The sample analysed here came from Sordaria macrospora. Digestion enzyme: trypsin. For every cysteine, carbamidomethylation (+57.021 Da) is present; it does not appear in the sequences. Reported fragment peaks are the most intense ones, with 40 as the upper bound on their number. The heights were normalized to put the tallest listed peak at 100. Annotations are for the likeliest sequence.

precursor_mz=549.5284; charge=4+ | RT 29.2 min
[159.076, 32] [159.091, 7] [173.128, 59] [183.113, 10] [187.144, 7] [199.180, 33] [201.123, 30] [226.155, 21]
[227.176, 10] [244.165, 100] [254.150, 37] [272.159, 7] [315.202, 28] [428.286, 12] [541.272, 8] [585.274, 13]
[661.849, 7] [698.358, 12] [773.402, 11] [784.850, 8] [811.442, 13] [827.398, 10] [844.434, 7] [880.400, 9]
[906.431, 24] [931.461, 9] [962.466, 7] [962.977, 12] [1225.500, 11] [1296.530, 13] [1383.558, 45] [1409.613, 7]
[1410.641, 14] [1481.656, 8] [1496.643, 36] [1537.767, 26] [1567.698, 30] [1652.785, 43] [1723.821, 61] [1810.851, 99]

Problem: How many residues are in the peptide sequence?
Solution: 21 residues.

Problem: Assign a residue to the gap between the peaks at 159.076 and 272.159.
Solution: A gap of 113.083 fits leucine or isoleucine (L/I), residue mass 113.084.

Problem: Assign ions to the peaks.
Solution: b2 159.08; int. SI-CO 173.13; int. SI-H2O 183.11; int. IL-CO 199.18; int. SI 201.12; y2-H2O 226.16; int. IL 227.18; y2 244.17; b3-H2O 254.15; b3 272.16; y3 315.20; y4 428.29; y7 773.40; y8 844.43; y18^2 962.47; y14 1537.77; y15 1652.79; y16 1723.82; y17 1810.85

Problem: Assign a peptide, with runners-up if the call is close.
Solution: ASILSADTDRPHSASEEIAPK
Confidence in the match: almost certain, 99%